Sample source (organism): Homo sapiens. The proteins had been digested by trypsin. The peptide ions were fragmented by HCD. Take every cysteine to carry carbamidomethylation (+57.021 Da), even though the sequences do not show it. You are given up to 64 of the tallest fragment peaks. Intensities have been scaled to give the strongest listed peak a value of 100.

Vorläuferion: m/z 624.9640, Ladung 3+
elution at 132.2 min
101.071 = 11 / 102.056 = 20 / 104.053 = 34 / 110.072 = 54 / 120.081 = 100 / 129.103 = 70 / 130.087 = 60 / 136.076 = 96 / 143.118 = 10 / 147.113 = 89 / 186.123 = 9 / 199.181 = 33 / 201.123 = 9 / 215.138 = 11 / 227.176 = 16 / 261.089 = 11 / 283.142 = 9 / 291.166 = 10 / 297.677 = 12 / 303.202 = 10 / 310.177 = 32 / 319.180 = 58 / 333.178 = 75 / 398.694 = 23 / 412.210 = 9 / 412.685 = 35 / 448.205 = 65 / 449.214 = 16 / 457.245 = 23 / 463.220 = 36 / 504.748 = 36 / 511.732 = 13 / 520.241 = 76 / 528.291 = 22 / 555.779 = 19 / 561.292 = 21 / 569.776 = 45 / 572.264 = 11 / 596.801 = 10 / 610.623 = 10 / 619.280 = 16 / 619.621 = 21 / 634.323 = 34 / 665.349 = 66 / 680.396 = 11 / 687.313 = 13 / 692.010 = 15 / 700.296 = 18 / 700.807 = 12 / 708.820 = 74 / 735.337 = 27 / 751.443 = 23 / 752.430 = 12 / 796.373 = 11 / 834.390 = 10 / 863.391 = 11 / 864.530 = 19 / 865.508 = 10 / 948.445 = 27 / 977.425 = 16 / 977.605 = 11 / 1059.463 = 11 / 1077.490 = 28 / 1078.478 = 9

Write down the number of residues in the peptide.
A total of 15 residues.

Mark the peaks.
imm F = 120.081; imm Y = 136.076; y1 = 147.113; b9^2 = 520.241; b6^2 = 333.178; b12^2 = 708.820; y1-H2O = 129.103; b6 = 665.349; y1-NH3 = 130.087; imm H = 110.072; b10^2 = 569.776; b8^2 = 463.220; imm M = 104.053; y2 = 310.177; y8 = 1077.490; y5 = 735.337; y7 = 948.445; b7^2 = 398.694; y3 = 457.245; b5 = 528.291; imm E = 102.056; b9-NH3^2 = 511.732; internal ME = 261.089; a2 = 186.123

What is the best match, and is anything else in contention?
(+43.01)-GLRGTHMENVYDFYK 0.99

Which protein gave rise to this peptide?
Hydroxymethylglutaryl-CoA synthase, mitochondrial (HMGCS2, P54868), residues 229 to 243.